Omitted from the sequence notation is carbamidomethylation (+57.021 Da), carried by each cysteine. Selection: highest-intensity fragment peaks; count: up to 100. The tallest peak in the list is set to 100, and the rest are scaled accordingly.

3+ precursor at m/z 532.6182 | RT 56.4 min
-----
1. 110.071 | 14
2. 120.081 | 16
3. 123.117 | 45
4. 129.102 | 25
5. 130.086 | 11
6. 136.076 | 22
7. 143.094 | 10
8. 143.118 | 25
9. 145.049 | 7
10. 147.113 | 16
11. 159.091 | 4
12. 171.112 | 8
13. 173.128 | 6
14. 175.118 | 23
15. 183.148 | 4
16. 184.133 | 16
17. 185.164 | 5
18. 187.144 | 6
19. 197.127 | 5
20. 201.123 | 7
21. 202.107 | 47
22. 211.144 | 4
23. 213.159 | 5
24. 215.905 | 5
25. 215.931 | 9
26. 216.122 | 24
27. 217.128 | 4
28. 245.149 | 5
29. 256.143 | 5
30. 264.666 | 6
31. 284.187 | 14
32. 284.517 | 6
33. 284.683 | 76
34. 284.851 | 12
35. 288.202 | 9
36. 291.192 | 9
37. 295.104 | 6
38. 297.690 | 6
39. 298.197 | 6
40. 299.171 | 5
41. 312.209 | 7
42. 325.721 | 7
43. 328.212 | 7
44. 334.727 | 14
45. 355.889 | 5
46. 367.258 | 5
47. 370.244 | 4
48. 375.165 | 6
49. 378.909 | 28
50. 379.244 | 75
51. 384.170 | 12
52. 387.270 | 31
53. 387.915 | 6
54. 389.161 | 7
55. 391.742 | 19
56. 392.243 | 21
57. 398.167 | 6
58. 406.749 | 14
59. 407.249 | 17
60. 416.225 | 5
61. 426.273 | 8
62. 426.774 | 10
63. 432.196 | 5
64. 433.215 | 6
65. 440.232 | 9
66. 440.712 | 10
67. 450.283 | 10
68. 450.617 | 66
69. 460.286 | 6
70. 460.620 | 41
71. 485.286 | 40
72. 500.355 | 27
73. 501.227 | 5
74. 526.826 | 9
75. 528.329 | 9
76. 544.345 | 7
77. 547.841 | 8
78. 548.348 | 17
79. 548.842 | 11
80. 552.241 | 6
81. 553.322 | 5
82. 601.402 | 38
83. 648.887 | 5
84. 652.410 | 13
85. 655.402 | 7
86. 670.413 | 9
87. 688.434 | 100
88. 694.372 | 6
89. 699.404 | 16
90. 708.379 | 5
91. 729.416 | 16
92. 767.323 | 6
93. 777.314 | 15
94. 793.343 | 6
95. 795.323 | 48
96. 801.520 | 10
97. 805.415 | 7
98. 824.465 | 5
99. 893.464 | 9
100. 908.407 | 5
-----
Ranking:
* [+27.9949]-HEKEDGAISTIVLR, 0.85
PTMs: formylation on the N-terminus
Calculated monoisotopic mass: 1594.8315 Da
Error: +0.8 ppm
Explained intensity: 24%
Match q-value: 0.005
Neutral mass: 1594.833 Da
Order taken from the database: H1-E2, K3-E4, D5-A7
Explained peaks: 175.118 -> y1, 288.202 -> y2, 387.270 -> y3, 500.355 -> y4, 601.402 -> y5, 688.434 -> y6, 801.520 -> y7, 295.104 -> b2, 552.241 -> b4, 795.323 -> b7, 398.167 -> b7++, 908.407 -> b8, 370.244 -> y3-NH3, 777.314 -> b7-H2O, 389.161 -> b7-H2O++, 110.071 -> Imm-H

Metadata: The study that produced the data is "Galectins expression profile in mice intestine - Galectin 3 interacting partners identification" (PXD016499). The biological source of the sample is Mus musculus. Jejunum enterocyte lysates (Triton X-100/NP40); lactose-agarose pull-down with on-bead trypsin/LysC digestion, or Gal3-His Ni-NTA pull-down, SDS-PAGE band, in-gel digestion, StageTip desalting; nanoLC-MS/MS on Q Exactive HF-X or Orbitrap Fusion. Recorded for this sample: strain: C57BL/6; material: jejunum enterocytes. Protease for the digest: trypsin. Dissociation method: HCD.